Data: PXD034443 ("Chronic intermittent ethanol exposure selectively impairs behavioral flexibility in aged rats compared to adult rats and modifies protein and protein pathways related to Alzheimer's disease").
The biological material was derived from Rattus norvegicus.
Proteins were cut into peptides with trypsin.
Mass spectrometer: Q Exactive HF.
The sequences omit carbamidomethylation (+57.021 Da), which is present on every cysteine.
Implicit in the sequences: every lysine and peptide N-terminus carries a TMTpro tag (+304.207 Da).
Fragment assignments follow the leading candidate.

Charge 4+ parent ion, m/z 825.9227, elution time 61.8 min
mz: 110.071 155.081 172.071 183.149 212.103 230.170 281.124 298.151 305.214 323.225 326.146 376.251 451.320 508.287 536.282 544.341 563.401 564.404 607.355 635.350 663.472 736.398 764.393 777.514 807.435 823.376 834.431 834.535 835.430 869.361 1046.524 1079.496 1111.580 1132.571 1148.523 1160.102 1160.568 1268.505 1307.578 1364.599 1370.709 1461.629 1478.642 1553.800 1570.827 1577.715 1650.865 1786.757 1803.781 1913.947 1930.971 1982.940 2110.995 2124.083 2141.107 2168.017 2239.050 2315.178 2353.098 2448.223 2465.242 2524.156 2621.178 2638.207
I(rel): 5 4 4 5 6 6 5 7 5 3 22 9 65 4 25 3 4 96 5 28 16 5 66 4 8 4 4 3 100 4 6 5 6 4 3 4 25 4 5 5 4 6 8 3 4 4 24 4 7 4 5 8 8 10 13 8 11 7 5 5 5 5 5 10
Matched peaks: y1 at 451.320 | y2 at 564.404 | y3 at 663.472 | y4 at 777.514 | y5 at 834.535 | y13 at 1570.827 | y16 at 1930.971 | y18 at 2141.107 | b1 at 376.251 | b2 at 536.282 | b3 at 635.350 | b4 at 764.393 | b5 at 835.430 | b8 at 1046.524 | b9 at 1160.568 | b11 at 1370.709 | b16 at 1982.940 | b17 at 2110.995 | b18 at 2168.017 | b19 at 2239.050 | b21 at 2353.098 | b23 at 2524.156 | b24 at 2638.207 | y13-NH3 at 1553.800 | y16-NH3 at 1913.947 | y18-NH3 at 2124.083 | y22-H2O at 2448.223 | b24-NH3 at 2621.178 | a2 at 508.287 | a3 at 607.355 | a4 at 736.398 | a5 at 807.435 | a9 at 1132.571 | int. PG at 155.081 | int. GN at 172.071 | int. NP at 212.103 | int. PGGN at 326.146 | immonium H at 110.071 | cleaved tag at 305.214
Call: ACVEAPGGNPICSLHDQGAGGNGNVLK (confidence 99%)
Modifications: only the fixed ones
Chemical formula: C126[13C]14H228N38[15N]4O45S2
Calculated monoisotopic mass: 3299.6636 Da
Precursor error: -0.6 ppm
Intensity explained: 81%
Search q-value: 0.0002
Observed mass: 3299.662 Da